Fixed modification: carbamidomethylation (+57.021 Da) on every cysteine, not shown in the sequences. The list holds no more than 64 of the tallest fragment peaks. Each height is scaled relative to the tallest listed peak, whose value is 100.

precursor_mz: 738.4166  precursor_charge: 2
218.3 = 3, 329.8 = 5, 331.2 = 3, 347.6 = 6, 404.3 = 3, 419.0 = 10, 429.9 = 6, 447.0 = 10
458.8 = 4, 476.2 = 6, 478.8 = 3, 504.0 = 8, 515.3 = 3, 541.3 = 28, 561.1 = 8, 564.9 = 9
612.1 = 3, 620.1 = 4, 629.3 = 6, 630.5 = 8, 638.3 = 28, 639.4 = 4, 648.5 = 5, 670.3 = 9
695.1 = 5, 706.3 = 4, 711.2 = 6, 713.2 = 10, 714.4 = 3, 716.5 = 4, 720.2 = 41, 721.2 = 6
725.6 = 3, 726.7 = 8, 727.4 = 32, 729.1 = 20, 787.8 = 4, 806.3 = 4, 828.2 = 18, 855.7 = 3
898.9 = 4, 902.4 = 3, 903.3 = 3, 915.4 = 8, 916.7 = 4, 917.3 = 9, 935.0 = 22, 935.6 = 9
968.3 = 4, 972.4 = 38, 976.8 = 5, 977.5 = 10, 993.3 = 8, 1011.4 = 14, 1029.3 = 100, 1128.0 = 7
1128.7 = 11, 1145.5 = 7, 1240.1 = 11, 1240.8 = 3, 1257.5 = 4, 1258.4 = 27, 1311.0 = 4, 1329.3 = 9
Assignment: LSFVGGSTGEPLIAK - fairly high, 90%
Elemental formula: C67H110N16O21
Theoretical neutral mass: 1474.8031 Da
Mass error: +10.5 ppm
Backbone bonds with an ion: 12 of 14
Protein match: D-methionine transport system ATP-binding protein (C8U37_11721, A0A2T5IF30)
Residues: 273-287
Protein's organism: Trichococcus patagoniensis
Order taken from the database: L1-S2, P11-L12
Fragment matches:
- y11, 1029.3
- y10, 972.4
- y7, 727.4
- y5, 541.3
- y13++, 638.3
- b13, 1258.4
- precursor-H2O++, 729.1
- y8, 828.2
- y11-H2O, 1011.4
- y12, 1128.7
- b4, 447.0
- a4, 419.0
- y6, 670.3
- b10-H2O, 917.3
- b14, 1329.3
- y12++, 564.9
- b6, 561.1
- b5, 504.0
- y9, 915.4
- b12, 1145.5
- a5, 476.2
- y13-H2O, 1257.5
- a7, 620.1
- b9, 806.3
- y3, 331.2
- y11++, 515.3

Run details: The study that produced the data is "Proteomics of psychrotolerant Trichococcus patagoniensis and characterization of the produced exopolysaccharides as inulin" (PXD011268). Taxon: Trichococcus patagoniensis. Experimental condition: strain: DSM 18806T; material: cells; treatment: growth at 30 °C; extract: French press lysate, in-gel tryptic digest; fraction: gel slice c. enzyme=trypsin. Acquisition details: instrument LTQ Orbitrap, fragmentation CID. Fragment masses are of low resolution, good to about 0.5 m/z.